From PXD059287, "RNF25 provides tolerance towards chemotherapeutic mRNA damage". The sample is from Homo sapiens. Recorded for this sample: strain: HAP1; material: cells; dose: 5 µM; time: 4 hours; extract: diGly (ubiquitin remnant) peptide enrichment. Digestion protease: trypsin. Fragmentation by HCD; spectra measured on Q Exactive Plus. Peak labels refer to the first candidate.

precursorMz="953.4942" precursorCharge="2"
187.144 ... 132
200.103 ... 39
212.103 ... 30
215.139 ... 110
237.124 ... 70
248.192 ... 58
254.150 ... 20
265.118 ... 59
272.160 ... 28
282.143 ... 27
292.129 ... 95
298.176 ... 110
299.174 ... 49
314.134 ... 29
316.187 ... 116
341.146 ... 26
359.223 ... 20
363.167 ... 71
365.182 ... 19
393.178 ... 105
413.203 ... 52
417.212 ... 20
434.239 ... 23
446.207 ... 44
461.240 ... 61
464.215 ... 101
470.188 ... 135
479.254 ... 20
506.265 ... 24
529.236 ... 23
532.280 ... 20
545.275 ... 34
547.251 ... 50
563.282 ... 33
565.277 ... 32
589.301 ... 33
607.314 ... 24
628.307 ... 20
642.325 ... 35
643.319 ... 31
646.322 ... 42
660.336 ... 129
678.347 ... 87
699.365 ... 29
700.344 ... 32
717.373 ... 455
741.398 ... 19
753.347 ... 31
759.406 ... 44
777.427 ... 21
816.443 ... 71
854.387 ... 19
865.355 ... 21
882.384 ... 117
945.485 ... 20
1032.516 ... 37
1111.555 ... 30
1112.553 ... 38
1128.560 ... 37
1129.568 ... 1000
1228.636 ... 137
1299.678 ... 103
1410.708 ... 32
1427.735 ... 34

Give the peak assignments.
a2: 187.144
internal-QA: 200.103
internal-PN: 212.103
b2: 215.139
internal-TY-CO: 237.124
y2: 248.192
internal-TY: 265.118
internal-YQ: 292.129
b3-H2O: 298.176
internal-QAV: 299.174
internal-PSE: 314.134
b3: 316.187
internal-PNE: 341.146
y3-H2O: 359.223
internal-YQA: 363.167
internal-TYQ: 393.178
internal-VPSE: 413.203
b4-H2O: 461.240
internal-TYQA: 464.215
internal-PNEE: 470.188
b4: 479.254
internal-ITYQ: 506.265
b5-H2O: 589.301
b5: 607.314
b6-H2O: 660.336
b6: 678.347
y6-H2O: 699.365
y6-NH3: 700.344
y6: 717.373
b7-H2O: 759.406
y7: 816.443
y8: 945.485
y9: 1032.516
y10-H2O: 1111.555
y10-NH3: 1112.553
y10: 1129.568
y11: 1228.636
y12: 1299.678
y13-NH3: 1410.708
y13: 1427.735

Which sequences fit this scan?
{"TITYQAVPSEVPNEEPK[Label:2H(4)]": "firm"}

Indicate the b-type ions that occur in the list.
b2, b3, b4, b5 and b6.

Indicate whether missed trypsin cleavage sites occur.
There are none.